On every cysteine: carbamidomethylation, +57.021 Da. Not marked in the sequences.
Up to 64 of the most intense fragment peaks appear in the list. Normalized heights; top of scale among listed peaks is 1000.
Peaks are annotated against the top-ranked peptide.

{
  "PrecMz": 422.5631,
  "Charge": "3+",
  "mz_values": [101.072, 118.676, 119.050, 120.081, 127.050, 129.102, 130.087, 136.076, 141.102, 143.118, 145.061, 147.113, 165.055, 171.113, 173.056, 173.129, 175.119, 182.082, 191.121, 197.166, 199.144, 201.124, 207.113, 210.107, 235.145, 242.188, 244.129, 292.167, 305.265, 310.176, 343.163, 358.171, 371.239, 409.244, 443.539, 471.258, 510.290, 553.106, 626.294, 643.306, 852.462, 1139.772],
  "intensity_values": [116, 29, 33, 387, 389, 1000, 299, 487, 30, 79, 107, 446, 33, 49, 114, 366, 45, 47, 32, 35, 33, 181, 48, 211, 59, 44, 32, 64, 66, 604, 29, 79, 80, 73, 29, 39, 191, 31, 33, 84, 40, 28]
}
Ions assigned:
129.10: y1-H2O
130.09: y1-NH3
136.08: imm. Y
145.06: a2
147.11: y1
173.06: b2
292.17: y2-H2O
310.18: y2
343.16: DGGI internal
358.17: KDGG internal
409.24: y3
510.29: y4
643.31: b7
ID: GDLKDGGITVYK (prob. 0.99)
PTMs: none; Mass error: +0.9 ppm; Explained intensity: 58%; Cleavages seen: 6 of 11; Residues whose order the peaks leave open: G1-D2, L3-G7

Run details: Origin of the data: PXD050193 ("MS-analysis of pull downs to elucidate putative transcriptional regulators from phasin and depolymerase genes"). The sample comes from Cupriavidus necator H16. Sample details: strain: Re2058/pCB113 (derived from H16); material: promoter pull-down eluate from crude protein extract; medium: mineral salts medium with canola oil and urea; treatment: promoter DNA pull-down. Protein digestion was performed with trypsin. Acquired on Q Exactive HF. Peaks come from MaxQuant's processed lists, in which most multiply charged fragments are given as 1+.